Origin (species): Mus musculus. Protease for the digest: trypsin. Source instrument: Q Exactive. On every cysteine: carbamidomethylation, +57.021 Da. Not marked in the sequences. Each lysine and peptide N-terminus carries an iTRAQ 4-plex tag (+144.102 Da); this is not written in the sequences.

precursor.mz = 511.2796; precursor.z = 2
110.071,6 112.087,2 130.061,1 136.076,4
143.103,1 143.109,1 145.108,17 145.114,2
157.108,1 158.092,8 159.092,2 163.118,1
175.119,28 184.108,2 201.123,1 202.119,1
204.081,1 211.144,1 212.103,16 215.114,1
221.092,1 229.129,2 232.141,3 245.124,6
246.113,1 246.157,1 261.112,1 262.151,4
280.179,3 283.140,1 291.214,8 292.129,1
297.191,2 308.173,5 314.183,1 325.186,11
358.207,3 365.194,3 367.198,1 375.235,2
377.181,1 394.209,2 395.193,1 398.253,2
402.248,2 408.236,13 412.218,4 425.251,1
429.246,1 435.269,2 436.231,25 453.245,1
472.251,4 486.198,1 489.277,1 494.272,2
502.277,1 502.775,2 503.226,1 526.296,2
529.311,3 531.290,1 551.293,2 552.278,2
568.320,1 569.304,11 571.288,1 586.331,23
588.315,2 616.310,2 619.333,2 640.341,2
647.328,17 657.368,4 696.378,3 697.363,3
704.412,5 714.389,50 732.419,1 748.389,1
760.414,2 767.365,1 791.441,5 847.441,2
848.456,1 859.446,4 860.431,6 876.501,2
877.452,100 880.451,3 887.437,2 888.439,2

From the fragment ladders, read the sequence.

The 2+ precursor ion, m/z 511.2796, has neutral mass 1020.545 Da.

y-ion series, C-terminus onward, starting at 19.018 (water plus a proton):
y1 175.119: +156.101 = R
y2 262.151: +87.032 = S
y3 375.235: +113.084 = L/I
y4 489.277: +114.042 = N
y5 586.331: +97.054 = P
y6 657.368: +71.037 = A
y7 714.389: +57.021 = G
Gap from the last y ion to MH+: 307.16 = Y with the terminal +144.10

b ladder from the N-terminus, baseline proton = 1.007:
b1 308.173: +307.166 = Y with the terminal +144.10
b2 365.194: +57.021 = G
b3 436.231: +71.037 = A
b5 647.328: +211.097 = a gap (could be N + P, in either order)
b6 760.414: +113.086 = L/I
b7 847.441: +87.027 = S
Interval from the last b ion to the full peptide (MH+ less H2O): 156.10 = R

We match the spectrum to YGAPNLSR, calculated mass 1020.547 Da. The steps do not tell L from I, so the letters chosen there are not shown by the ladders.

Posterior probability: 0.99
Fragment matches: {"112.087": "imm(R-NH3)", "136.076": "imm(Y)", "145.108": "cleaved tag", "157.108": "y1-H2O+", "158.092": "y1-NH3+", "175.119": "y1+", "184.108": "int(PN-CO)", "201.123": "int(LS)", "212.103": "int(PN)", "245.124": "y2-NH3+", "262.151": "y2+", "280.179": "a1+", "283.140": "int(APN)", "308.173": "b1+", "325.186": "int(PNL)", "358.207": "y3-NH3+", "365.194": "b2+", "375.235": "y3+", "408.236": "a3+", "412.218": "int(PNLS)", "436.231": "b3+", "472.251": "y4-NH3+", "489.277": "y4+", "502.277": "precursor-H2O++", "568.320": "y5-H2O+", "569.304": "y5-NH3+", "586.331": "y5+", "619.333": "a5+", "640.341": "y6-NH3+", "647.328": "b5+", "657.368": "y6+", "696.378": "y7-H2O+", "697.363": "y7-NH3+", "714.389": "y7+", "732.419": "a6+", "760.414": "b6+", "847.441": "b7+"}